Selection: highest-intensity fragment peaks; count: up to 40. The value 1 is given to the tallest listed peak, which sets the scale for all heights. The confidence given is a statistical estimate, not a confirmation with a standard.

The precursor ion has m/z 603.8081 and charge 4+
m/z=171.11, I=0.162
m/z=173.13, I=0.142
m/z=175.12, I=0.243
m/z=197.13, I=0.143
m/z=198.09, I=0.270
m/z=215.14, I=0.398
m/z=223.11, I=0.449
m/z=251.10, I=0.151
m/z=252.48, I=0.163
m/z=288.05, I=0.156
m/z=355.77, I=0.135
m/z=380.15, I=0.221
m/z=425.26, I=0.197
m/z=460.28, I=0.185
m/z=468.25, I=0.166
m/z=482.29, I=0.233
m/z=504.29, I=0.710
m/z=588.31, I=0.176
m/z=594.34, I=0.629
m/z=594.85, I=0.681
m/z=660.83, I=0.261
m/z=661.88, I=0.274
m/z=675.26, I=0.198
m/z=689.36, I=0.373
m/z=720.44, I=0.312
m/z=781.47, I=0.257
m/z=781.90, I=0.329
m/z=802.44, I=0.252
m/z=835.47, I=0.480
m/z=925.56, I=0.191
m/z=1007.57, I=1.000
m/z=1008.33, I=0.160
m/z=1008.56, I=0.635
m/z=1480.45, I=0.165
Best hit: GSAPSDM(+15.99)LDSLTTIPELKDHLR
Estimated confidence: 60%
Neutral mass: 2411.203 Da
Assignments: 175.12: y1 | 425.26: y3 | 781.47: y6 | 1007.57: y8 | 504.29: y8++ | 661.88: y11++ | 198.09: b3-H2O

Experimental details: The sample under study is from Mus musculus. Digestion enzyme: trypsin. Instrument used: Orbitrap Exploris 480. Fragmentation used: HCD.